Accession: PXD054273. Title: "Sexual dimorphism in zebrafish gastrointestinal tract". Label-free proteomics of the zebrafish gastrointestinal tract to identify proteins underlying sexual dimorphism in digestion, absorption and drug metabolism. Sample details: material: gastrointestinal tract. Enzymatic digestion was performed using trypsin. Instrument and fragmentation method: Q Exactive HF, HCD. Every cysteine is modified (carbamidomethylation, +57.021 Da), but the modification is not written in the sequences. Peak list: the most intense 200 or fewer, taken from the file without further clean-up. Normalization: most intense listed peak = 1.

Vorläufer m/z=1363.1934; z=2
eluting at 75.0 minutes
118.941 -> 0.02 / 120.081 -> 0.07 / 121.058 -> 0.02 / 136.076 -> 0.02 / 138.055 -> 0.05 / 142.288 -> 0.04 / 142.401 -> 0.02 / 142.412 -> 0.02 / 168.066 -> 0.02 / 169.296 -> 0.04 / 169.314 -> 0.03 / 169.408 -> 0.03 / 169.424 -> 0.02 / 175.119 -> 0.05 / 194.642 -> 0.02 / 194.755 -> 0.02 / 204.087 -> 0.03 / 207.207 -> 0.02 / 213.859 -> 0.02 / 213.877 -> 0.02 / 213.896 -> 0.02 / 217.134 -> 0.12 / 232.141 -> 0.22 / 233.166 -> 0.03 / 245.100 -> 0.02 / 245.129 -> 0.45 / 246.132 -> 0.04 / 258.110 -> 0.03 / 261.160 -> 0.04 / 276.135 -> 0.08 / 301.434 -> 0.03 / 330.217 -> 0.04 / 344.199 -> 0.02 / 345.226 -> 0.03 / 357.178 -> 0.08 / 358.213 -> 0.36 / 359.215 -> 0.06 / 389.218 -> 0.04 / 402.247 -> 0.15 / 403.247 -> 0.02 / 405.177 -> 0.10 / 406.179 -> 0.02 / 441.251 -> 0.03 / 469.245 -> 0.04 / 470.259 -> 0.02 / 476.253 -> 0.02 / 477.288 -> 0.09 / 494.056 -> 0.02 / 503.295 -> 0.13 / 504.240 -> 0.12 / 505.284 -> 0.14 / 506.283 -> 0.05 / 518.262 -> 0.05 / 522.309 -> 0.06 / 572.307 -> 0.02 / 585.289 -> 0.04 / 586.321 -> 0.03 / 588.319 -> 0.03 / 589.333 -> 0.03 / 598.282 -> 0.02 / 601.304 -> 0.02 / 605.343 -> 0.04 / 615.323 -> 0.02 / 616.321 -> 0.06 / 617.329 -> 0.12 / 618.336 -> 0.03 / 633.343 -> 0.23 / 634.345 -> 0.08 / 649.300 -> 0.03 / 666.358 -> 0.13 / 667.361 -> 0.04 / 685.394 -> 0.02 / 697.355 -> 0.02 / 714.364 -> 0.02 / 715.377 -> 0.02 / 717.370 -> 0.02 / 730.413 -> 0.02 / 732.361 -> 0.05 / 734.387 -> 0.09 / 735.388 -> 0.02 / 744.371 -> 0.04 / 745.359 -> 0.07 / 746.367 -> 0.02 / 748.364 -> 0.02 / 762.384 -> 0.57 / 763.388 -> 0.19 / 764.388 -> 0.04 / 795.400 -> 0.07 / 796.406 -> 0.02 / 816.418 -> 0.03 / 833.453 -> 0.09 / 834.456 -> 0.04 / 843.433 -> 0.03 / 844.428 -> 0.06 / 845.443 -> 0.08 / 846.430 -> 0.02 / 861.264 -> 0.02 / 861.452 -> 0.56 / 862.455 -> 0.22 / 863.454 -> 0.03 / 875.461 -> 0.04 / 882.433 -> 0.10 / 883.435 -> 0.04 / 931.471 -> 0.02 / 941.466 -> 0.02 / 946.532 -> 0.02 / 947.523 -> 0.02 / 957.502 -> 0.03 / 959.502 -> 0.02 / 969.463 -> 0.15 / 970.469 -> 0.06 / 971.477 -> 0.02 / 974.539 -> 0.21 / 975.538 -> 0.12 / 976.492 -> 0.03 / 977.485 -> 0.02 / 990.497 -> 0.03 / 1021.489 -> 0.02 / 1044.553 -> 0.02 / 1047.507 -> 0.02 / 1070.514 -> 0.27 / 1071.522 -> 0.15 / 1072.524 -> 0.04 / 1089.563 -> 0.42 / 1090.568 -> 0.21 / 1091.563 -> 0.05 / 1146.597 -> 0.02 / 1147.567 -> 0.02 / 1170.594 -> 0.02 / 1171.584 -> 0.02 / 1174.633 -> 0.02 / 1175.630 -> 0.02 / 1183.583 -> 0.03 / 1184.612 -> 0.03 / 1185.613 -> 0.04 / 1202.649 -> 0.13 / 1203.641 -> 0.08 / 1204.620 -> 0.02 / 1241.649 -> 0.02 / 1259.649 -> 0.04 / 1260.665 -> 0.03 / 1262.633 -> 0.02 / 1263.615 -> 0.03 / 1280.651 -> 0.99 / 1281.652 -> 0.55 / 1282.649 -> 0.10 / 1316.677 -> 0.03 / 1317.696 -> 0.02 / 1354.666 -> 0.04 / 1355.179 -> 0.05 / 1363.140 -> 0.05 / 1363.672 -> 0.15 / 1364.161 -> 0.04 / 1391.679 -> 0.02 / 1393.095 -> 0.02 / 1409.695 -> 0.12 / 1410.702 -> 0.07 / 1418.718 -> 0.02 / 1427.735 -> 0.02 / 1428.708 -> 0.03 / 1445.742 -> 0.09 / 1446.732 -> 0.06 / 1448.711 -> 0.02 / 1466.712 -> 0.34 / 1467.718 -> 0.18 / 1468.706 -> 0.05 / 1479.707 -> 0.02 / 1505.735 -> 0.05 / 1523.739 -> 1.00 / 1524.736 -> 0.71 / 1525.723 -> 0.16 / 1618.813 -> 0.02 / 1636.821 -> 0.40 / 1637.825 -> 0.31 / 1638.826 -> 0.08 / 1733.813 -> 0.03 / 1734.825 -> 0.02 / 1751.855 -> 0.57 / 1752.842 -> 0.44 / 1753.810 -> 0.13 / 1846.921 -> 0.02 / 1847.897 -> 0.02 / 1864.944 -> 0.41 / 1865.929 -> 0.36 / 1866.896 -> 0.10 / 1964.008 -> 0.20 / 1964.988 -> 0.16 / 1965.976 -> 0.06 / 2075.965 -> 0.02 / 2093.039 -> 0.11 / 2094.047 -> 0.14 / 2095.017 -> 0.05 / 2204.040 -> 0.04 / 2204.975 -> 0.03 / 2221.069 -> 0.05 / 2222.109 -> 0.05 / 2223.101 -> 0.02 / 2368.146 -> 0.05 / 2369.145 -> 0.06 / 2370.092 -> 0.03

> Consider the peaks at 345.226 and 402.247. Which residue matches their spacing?
The observed gap, 57.021, agrees with the residue mass of glycine (G), 57.021.

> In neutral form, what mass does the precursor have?
2724.372 Da, from (m/z − 1.00728) × 2.

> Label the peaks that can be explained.
ion	m/z
y1 +R	175.12
y2 +G	232.14
y3 +I	345.23
y4 +G	402.25
y5 +T	503.30
y6 +Y	666.36
y7 +E	795.40
y8 +S	882.43
y9 +S	969.46
y10 +T	1070.51
y12 +PI	1280.65
y13 +E	1409.70
y14 +G	1466.71
y15 +G	1523.74
y16 +L	1636.82
y17 +D	1751.86
y18 +I	1864.94
y19 +V	1964.01
y20 +E	2093.04
b2 +PF	245.13
b3 +I	358.21
b4 +F	505.28
b5 +Q	633.34
b6 +E	762.38
b7 +V	861.45
b8 +I	974.54
b9 +D	1089.56
b10 +L	1202.65
b13 +GGE	1445.74
y12-H2O	1262.63
y12-NH3	1263.62
y13-H2O	1391.68
y14-H2O	1448.71
y15-H2O	1505.74
y16-H2O	1618.81
y18-H2O	1846.92
y18-NH3	1847.90
b5-NH3	616.32
b6-H2O	744.37
b6-NH3	745.36
b7-H2O	843.43
b7-NH3	844.43
b8-NH3	957.50
b10-NH3	1185.61
b11-H2O	1241.65
b13-H2O	1427.74
b13-NH3	1428.71
a2	217.13
a3	330.22
a4	477.29
a5	605.34
a6	734.39
a7	833.45
precursor-NH3^2	1354.67
int. FI-CO	233.17
int. QE	258.11
int. FI	261.16
int. FQ	276.14
int. QEV	357.18
int. IFQ	389.22
int. FQE	405.18
int. QEVI	470.26
int. IFQE	518.26
imm F	120.08
imm Y	136.08
b2 13C	246.13
b3 13C	359.22
y4 13C	403.25
int. FQE 13C	406.18
b4 13C	506.28
b5 13C	634.35
y6 13C	667.36
a6 13C	735.39
b6-NH3 13C	746.37
b6 13C	763.39
b6 13C2	764.39
y7 13C	796.41
a7 13C	834.46
b7 13C	862.46
b7 13C2	863.45
y8 13C	883.44
y9 13C	970.47
y9 13C2	971.48
b8 13C	975.54
y10 13C	1071.52
y10 13C2	1072.52
b9 13C	1090.57
b9 13C2	1091.56
y12 13C	1281.65
y12 13C2	1282.65
y13 13C	1410.70
y14 13C	1467.72
y15 13C	1524.74
y16 13C	1637.83
y16 13C2	1638.83
y20 13C	2094.05

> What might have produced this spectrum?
{"PFIFQEVIDLGGEPITSSEYTGIGR": 0.99}

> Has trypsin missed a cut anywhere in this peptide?
No site was missed.

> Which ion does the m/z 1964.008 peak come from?
m/z 1964.008 represents y19, namely the last 19 residues (VIDLGGEPITSSEYTGIGR), charge 1+.

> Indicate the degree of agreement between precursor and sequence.
Taking 1363.1896 as the calculated m/z, the error equals +2.8 ppm.

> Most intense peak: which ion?
The peak at m/z 1523.739 belongs to y15, i.e. the last 15 residues (GGEPITSSEYTGIGR), charge 1+.